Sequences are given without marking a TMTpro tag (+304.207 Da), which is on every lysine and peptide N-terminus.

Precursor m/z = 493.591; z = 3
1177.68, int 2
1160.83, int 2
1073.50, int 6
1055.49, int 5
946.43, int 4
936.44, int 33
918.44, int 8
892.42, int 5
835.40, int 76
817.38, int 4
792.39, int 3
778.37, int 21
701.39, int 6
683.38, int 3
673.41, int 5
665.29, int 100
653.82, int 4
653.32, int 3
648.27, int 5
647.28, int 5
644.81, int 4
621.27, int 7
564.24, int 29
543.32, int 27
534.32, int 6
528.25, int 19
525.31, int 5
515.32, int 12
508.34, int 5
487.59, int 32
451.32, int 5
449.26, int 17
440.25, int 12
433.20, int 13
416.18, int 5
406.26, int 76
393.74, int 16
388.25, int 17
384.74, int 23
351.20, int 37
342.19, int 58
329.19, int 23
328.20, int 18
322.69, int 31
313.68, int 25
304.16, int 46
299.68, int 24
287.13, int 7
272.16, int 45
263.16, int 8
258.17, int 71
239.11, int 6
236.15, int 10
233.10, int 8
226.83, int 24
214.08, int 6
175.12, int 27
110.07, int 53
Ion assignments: y_1 175.12; y_2 304.16; y_3 433.20; y_4 564.24; y_5 665.29; y_6 778.37; y_7 835.40; y_8 936.44; y_9 1073.50; b_1 406.26; b_2 543.32; b_2++ 272.16; b_3++ 322.69; b_4 701.39; b_4++ 351.20; y_2-NH3 287.13; y_3-NH3 416.18; y_5-H2O 647.28; y_7-H2O 817.38; y_8-H2O 918.44; y_9-H2O 1055.49; y_9-H2O++ 528.25; b_2-H2O 525.31; b_2-H2O++ 263.16; b_3-H2O++ 313.68; b_4-H2O 683.38; b_4-H2O++ 342.19; b_6-H2O++ 449.26; a_2 515.32; precursor-H2O+++ 487.59; internal TM 233.10; internal HT 239.11; imm. H 110.07
Matches:
#1 THTGITMEER - high
Mods: only the fixed ones
Molecular formula: C55[13C]7H104N16[15N]2O21S
Explained intensity: 74%
Bond coverage: 9 of 9
Residues whose order the peaks leave open: none

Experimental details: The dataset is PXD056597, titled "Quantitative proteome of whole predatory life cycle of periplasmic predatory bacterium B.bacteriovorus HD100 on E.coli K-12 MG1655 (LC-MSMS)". Sample from Bdellovibrio bacteriovorus HD100. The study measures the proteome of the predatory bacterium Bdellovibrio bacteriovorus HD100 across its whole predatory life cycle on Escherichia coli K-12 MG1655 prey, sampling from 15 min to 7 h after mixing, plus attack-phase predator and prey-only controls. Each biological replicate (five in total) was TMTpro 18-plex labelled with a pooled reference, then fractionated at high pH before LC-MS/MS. The sample: strain: HD100 and K-12 MG1655; material: cell pellet; genotype: wild type; medium: Ca/HEPES buffer. Protease: trypsin. Which instrument? Orbitrap Fusion Lumos.